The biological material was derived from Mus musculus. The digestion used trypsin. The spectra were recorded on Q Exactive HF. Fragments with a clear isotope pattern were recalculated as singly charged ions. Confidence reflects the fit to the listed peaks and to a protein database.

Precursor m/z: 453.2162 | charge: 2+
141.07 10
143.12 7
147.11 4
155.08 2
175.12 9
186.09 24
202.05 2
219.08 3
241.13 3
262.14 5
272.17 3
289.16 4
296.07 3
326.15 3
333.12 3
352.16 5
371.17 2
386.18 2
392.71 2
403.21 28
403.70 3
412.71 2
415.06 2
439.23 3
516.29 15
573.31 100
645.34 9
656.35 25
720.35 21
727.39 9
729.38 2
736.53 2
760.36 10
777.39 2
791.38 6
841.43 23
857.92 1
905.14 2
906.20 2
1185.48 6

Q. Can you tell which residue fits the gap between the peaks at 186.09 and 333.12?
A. Gap 147.03: methionine (M) with oxidation, residue mass 147.04.

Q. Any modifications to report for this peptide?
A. Yes, the peptide is modified: oxidation on M4.

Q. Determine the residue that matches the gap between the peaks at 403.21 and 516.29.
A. gap=113.08; residue=leucine or isoleucine (L/I); residue mass=113.08

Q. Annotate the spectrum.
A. 175.12: y1; 186.09: b3; 219.08: int AM[Oxidation]; 289.16: y2; 326.15: b5-CH4SO; 333.12: b4; 352.16: y6-NH3++; 386.18: y3-NH3; 403.21: y3; 439.23: b6-CH4SO; 516.29: y4; 573.31: y5; 656.35: y6-CH4SO; 720.35: y6; 727.39: y7-CH4SO; 791.38: y7

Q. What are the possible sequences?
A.
1. GGAM[Oxidation]GINNR	confident